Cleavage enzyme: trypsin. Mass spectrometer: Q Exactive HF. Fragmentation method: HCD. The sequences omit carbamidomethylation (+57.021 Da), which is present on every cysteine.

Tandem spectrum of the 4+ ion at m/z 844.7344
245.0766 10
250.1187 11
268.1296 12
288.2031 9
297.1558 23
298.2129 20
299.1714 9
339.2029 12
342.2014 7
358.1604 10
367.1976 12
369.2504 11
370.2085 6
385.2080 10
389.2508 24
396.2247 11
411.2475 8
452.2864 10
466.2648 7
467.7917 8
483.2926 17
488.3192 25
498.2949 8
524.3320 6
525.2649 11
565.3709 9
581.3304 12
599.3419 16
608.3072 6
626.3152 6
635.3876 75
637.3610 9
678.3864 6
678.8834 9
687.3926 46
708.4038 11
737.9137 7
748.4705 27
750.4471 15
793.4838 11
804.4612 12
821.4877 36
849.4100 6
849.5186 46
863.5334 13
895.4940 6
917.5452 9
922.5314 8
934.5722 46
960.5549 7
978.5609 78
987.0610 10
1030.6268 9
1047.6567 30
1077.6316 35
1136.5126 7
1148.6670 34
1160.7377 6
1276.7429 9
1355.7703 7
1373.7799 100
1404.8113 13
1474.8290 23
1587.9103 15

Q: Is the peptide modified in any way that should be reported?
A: No, none.

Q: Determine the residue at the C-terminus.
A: Residue: arginine (R).

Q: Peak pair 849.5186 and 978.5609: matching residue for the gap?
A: Observed 129.0423, residue mass 129.0426, matched to glutamate (E).

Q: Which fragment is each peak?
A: 288.2031 is y(2), 389.2508 is y(3), 488.3192 is y(4), 635.3876 is y(5), 748.4705 is y(6), 849.5186 is y(7), 978.5609 is y(8), 1077.6316 is y(9), 1148.6670 is y(10), 1373.7799 is y(12), 687.3926 is y(12)++, 1474.8290 is y(13), 737.9137 is y(13)++, 1587.9103 is y(14), 298.2129 is b(3), 369.2504 is b(4), 483.2926 is b(5), 708.4038 is b(7), 821.4877 is b(8), 934.5722 is b(9), 1047.6567 is b(10), 1160.7377 is b(11), 1404.8113 is b(13), 960.5549 is y(8)-H2O, 1355.7703 is y(12)-H2O, 678.3864 is y(12)-H2O++, 678.8834 is y(12)-NH3++, 466.2648 is b(5)-NH3, 804.4612 is b(8)-NH3, 917.5452 is b(9)-NH3, 1030.6268 is b(10)-NH3, 245.0766 is int DE, 297.1558 is int PQA, 299.1714 is int LAN, 339.2029 is int PQL, 342.2014 is int ILD, 358.1604 is int LDE, 385.2080 is int PTSV, 396.2247 is int LANP, 452.2864 is int PQLL, 498.2949 is int PTSVL, 525.2649 is int PQAVE, 565.3709 is int PQLLI, 599.3419 is int PTSVLT, 626.3152 is int PQAVET

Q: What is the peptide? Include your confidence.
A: ALLANPQLLILDEPTSVLTPQAVETLFVTLR
How sure: confident, 99%